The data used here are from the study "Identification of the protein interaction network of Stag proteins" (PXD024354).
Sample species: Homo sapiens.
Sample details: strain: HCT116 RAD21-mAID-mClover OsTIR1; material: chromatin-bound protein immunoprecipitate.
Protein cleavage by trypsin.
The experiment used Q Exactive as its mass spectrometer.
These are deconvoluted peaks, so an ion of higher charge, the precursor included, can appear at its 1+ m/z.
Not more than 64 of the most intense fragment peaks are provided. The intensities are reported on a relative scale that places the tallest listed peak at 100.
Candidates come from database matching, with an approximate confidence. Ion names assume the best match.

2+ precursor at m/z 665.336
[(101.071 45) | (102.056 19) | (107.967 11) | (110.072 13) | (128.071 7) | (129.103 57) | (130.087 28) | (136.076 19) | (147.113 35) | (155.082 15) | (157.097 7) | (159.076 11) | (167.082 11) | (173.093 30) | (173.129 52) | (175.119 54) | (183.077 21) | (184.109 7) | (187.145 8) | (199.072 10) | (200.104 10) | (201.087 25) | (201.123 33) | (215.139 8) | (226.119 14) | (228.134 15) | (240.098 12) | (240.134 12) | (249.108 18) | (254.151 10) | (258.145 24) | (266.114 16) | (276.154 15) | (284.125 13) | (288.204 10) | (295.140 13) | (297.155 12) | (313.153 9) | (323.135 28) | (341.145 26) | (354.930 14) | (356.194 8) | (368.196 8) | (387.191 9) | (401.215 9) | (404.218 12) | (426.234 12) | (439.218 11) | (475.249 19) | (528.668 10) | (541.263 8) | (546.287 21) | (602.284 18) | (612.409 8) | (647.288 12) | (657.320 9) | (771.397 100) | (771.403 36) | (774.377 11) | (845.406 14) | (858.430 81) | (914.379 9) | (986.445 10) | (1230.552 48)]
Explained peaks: 771.397 [y7], 858.430 [y8], 129.103 [y1-H2O], 101.071 [imm Q], 147.113 [y1], 173.093 [a2], 130.087 [y1-NH3], 341.145 [b4-H2O], 201.087 [b2], 258.145 [y2-H2O], 183.077 [b2-H2O], 546.287 [y5], 475.249 [y4], 102.056 [a1], 276.154 [y2], 284.125 [b3-H2O], 426.234 [internal LSPQ], 297.155 [internal PQA], 387.191 [y3-NH3], 657.320 [y6-NH3], 541.263 [b6-H2O]
Proposed peptides:
1) EATGLSPQAAQEK	firm, 99%
Share of listed intensity explained: 48% | Bonds covered: 7 of 12 | Organism: Homo sapiens | Measured neutral mass: 1328.657 Da